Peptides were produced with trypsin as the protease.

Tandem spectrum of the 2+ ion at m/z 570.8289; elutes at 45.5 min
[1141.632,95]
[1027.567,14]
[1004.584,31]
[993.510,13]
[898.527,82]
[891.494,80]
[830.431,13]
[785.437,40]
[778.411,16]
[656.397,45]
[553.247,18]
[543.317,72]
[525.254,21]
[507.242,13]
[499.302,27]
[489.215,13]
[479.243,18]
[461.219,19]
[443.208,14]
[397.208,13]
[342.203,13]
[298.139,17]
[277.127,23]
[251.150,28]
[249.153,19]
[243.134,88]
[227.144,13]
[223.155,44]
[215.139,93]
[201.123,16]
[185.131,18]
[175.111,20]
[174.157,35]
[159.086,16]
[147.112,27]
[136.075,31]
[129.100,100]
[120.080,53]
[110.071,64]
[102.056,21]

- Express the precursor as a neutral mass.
  Mass (neutral) 1139.643 Da, computed as (m/z − 1.00728) × 2.

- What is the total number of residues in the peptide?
  It has 10 residues.

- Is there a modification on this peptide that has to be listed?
  No modification to report.

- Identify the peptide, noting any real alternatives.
  LELELPEAVK
How sure: 99%

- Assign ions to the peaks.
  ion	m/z
a2	215.139
b2	243.134
y8	898.527
y5	543.317
y6	656.397
y7	785.437
y1	147.112
imm E	102.056
int. PEA	298.139
y9	1027.567
int. PEAV	397.208